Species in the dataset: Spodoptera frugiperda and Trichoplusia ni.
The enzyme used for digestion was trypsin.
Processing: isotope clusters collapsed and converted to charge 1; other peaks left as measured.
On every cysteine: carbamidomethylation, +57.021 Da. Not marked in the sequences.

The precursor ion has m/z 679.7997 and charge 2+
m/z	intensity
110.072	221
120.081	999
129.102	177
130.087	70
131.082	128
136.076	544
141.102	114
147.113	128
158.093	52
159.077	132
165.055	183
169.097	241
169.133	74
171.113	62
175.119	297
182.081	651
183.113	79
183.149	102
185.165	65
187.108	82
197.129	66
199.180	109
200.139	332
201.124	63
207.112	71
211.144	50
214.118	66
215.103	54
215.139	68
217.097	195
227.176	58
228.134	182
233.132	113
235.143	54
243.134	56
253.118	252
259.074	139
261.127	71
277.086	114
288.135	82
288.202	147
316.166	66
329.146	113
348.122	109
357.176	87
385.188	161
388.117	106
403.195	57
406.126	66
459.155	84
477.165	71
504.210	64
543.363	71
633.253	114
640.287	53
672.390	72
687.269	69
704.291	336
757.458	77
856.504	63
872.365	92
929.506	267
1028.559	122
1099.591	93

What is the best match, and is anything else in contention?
{"NIEM(+15.99)EAPAFSAY": "99%"}

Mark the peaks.
y1: 182.081
y2: 253.118
b2: 228.134
b3: 357.176
b4: 504.210
b5: 633.253
b6: 704.291
b6-17: 687.269
a2: 200.139
internal SA-28: 131.082
internal AP-28: 141.102
internal SA: 159.077
internal AP: 169.097
internal IE-28: 215.139
internal IE: 243.134
internal EM(+15.99)-18: 259.074
internal EM(+15.99): 277.086
internal PAF: 316.166
internal M(+15.99)EA: 348.122
internal EM(+15.99)E-18: 388.117
internal PAFS: 403.195
internal EM(+15.99)E: 406.126
internal EM(+15.99)EA: 477.165
imm F: 120.081
imm Y: 136.076

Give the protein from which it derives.
Uridine phosphorylase 1 (LOC118279343, A0A9R0EXU1, Spodoptera frugiperda), residues 270 to 281 (not unique: other genes encoding it, 2).